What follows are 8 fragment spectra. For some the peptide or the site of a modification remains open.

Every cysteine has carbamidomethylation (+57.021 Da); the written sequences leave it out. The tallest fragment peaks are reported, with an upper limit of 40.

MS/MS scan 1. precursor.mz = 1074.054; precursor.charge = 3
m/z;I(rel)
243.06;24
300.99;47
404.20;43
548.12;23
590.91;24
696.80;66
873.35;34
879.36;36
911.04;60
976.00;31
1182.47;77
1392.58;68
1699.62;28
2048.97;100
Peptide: YDWS[Phospho]GAEES[Phospho]DDENAVCAAQNCQRPCK
ID confidence: 35%
Not ruled out: Y[Phospho]DWS[Phospho]GAEESDDENAVCAAQNCQRPCK, 15%; Y[Phospho]DWSGAEES[Phospho]DDENAVCAAQNCQRPCK, 10%; other, 40%
Localization is not certain.
Observed mass: 3219.140 Da
Peaks accounted for for the leading candidate:
y3+	404.20
y11++	696.80
y11+	1392.58

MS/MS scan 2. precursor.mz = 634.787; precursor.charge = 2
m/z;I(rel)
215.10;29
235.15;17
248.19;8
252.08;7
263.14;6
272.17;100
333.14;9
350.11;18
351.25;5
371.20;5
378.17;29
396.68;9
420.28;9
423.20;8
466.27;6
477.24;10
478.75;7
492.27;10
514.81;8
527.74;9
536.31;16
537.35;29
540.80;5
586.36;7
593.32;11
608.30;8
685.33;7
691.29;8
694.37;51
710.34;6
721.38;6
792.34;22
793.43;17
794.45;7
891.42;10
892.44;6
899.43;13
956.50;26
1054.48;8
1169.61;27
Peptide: DVYVTTHT[Phospho]PR
ID confidence: 98%
Not ruled out: none in contention
Calculated monoisotopic mass: 1267.5598 Da | Cleavages seen: 5 of 9 | Observed mass: 1267.559 Da
Peaks accounted for:
b2+	215.10
int VY-CO	235.15
int VY	263.14
y2+	272.17
b3+	378.17
y6++	396.68
b4+	477.24
y8-H3PO4++	478.75
y4-H3PO4+	492.27
y8++	527.74
y5-H3PO4+	593.32
y5+	691.29
y6-H3PO4+	694.37
y6+	792.34
y7-H3PO4+	793.43
y7+	891.42
b8-H3PO4+	899.43
y8-H3PO4+	956.50
y8+	1054.48

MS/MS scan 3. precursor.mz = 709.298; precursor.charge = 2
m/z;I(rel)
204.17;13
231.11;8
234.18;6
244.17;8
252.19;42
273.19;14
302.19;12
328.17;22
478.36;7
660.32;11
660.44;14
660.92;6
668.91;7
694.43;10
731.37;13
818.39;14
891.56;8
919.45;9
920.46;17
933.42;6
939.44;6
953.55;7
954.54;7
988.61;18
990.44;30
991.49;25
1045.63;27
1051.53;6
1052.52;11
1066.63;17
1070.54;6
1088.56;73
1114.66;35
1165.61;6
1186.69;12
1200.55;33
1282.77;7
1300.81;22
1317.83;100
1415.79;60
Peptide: FS[Phospho]IGDSPDSSTPK
ID confidence: 90%
Not ruled out: none in contention
Calculated monoisotopic mass: 1416.5810 Da | Cleavages seen: 5 of 12 | Observed mass: 1416.581 Da
Peaks accounted for:
y2+	244.17
y7+	731.37
y8+	818.39
y9+	933.42
y10+	990.44

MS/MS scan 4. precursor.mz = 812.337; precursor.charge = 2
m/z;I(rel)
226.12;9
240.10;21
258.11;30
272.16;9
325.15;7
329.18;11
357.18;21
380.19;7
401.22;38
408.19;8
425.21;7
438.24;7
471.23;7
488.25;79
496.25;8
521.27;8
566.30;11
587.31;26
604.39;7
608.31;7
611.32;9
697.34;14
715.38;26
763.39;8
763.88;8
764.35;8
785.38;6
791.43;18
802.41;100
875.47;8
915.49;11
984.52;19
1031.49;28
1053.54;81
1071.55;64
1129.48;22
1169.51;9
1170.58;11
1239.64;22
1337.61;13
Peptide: TSS[Phospho]VSS[Phospho]ISQVSPER
ID confidence: 80%
Not ruled out: TS[Phospho]SVSS[Phospho]ISQVSPER, 10%
Localization is not certain.
Observed mass: 1622.659 Da
Peaks accounted for for the leading candidate:
b3-H3PO4+	258.11
int ISQ	329.18
b4-H3PO4+	357.18
y3+	401.22
y4+	488.25
y5+	587.31
y6+	715.38
y7-NH3+	785.38
y7+	802.41
y8+	915.49
y9-H3PO4+	984.52
y10-H3PO4+	1071.55
y10+	1169.51
y12-H3PO4+	1337.61

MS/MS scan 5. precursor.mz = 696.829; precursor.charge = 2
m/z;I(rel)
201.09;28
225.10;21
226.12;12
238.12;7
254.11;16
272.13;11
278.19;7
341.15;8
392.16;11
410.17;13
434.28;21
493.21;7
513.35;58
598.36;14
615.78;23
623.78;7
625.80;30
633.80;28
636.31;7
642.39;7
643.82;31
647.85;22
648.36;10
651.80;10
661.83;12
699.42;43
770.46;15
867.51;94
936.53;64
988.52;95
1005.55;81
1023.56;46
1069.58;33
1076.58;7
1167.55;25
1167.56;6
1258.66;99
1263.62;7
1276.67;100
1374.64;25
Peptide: EAASS[Phospho]PAGEPLRK
ID confidence: 98%
Not ruled out: none in contention
Calculated monoisotopic mass: 1391.6446 Da | Cleavages seen: 9 of 12 | Observed mass: 1391.643 Da
Peaks accounted for:
b2+	201.09
int PAG	226.12
b3-H2O+	254.11
b3+	272.13
b4-H2O+	341.15
y4+	513.35
b12++	623.78
y5+	642.39
prec-H3PO4++	647.85
y6+	699.42
y7+	770.46
y8+	867.51
y9-H3PO4+	936.53
y10-H3PO4+	1023.56
y12+	1263.62

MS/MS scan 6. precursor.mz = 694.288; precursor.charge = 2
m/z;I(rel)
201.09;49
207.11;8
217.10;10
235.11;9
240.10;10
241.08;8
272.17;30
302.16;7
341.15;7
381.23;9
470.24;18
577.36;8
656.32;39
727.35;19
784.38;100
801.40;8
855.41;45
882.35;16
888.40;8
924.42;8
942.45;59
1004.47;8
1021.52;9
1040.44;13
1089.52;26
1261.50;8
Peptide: AEFSAGAWS[Phospho]EPR
ID confidence: 99%
Not ruled out: none in contention
Calculated monoisotopic mass: 1386.5605 Da | Cleavages seen: 4 of 11 | Observed mass: 1386.561 Da
Peaks accounted for:
b2+	201.09
int FS-CO	207.11
int FS-H2O	217.10
int FS	235.11
y2+	272.17
y4-H3PO4+	470.24
y5-H3PO4+	656.32
y6-H3PO4+	727.35
y7-H3PO4+	784.38
y8-H3PO4+	855.41
y7+	882.35
y9-H3PO4+	942.45
y9+	1040.44
y10-H3PO4+	1089.52

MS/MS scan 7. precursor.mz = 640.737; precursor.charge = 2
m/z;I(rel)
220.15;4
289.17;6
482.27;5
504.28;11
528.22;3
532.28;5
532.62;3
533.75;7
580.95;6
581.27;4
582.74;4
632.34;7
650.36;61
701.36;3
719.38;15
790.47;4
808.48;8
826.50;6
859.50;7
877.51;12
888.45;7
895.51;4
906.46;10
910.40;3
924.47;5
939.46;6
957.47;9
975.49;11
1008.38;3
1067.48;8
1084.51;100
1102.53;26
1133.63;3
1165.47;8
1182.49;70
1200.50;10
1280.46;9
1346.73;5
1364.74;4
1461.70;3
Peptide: RS[Phospho]GNS[Phospho]DSIER
ID confidence: 50%
Not ruled out: other, 50%
Observed mass: 1279.459 Da
Peaks accounted for:
y4+	504.28
b9-H3PO4+	1008.38
prec+	1280.46

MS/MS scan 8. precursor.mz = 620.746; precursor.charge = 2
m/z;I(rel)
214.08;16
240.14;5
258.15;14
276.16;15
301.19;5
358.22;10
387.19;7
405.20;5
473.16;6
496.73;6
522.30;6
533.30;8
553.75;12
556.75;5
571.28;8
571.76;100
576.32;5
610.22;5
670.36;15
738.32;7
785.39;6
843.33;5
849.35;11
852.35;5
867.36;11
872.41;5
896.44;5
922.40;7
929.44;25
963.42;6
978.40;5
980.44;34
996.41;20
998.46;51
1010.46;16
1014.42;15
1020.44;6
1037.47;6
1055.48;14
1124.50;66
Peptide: SGS[Phospho]GSDHKEEK
ID confidence: 55%
Not ruled out: S[Phospho]GSGSDHKEEK, 45%
Localization is not certain.
Observed mass: 1239.477 Da
Peaks accounted for for the leading candidate:
b3-H3PO4+	214.08
y2-H2O+	258.15
y2+	276.16
y3-H2O+	387.19
y3+	405.20
b6-H3PO4+	473.16
y4+	533.30
prec-H3PO4++	571.76
b7-H3PO4+	610.22
y5+	670.36
b8-H3PO4+	738.32
y6+	785.39
b9-H3PO4+	867.36
y7+	872.41
y8+	929.44
b10-H3PO4+	996.41
y9-H3PO4+	998.46
y10-H3PO4+	1055.48

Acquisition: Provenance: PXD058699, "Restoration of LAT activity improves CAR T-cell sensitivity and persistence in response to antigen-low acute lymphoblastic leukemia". Organism(s): Homo sapiens. Digestion was done with trypsin. The mass spectrometer used for acquisition was Q Exactive HF-X. The peak lists were processed by MaxQuant, which moves fragments of known charge to their 1+ m/z.